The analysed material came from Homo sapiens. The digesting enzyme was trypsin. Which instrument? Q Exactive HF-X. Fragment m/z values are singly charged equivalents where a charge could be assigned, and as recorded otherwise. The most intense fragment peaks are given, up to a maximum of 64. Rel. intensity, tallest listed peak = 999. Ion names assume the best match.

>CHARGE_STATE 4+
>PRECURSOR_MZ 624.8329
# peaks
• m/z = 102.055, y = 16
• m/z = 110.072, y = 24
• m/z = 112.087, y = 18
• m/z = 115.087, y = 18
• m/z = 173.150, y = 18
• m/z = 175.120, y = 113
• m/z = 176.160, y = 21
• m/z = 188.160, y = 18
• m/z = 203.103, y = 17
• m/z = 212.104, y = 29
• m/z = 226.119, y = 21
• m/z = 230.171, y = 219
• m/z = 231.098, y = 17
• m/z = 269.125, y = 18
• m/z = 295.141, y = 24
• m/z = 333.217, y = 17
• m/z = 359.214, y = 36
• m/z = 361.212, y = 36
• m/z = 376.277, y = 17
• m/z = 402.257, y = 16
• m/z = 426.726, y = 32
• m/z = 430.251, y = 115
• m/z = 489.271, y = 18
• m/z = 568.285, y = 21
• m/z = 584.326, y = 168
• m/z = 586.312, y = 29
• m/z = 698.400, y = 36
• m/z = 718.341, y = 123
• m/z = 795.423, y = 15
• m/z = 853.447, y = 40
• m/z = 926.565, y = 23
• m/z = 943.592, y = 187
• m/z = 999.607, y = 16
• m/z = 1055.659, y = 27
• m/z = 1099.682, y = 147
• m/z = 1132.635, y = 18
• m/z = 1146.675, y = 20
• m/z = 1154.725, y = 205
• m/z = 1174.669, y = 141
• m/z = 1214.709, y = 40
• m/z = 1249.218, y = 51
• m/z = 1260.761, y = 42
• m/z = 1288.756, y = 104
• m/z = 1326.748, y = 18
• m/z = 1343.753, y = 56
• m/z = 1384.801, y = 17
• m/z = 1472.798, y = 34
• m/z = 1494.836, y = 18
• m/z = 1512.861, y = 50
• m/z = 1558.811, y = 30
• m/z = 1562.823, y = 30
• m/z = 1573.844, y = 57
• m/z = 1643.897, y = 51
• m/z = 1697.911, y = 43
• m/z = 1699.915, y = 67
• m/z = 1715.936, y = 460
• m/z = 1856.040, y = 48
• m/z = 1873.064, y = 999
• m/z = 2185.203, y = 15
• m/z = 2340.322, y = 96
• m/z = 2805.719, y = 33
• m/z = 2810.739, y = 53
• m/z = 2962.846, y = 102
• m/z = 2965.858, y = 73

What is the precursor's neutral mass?
With 1.00728 as the proton mass, (m/z − 1.00728) × 4 = 2495.302 Da.

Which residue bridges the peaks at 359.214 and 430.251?
A residue mass of 71.037, that of alanine (A), matches the observed gap of 71.037.

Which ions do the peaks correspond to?
y1 +R (175.120), y6 (943.592), y8 +GV (1099.682), y9 +D (1214.709), y10 +E (1343.753), y11 +E (1472.798), y12 +T (1573.844), b1 +(tmt)-E (359.214), b2 +A (430.251), b4 +PG (584.326), b6 +PN (795.423), y6-NH3 (926.565), a2 (402.257), internal APG (226.119), internal GPN (269.125), immonium E (102.055), immonium R-NH3 (112.087), cleaved tag (230.171)

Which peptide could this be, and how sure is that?
1. (tmt)-EAPGPNGATEEDGVPSK(tmt)VQR: 0.99

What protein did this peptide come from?
Choline-phosphate cytidylyltransferase A (PCYT1A, P49585), residues 17 to 36.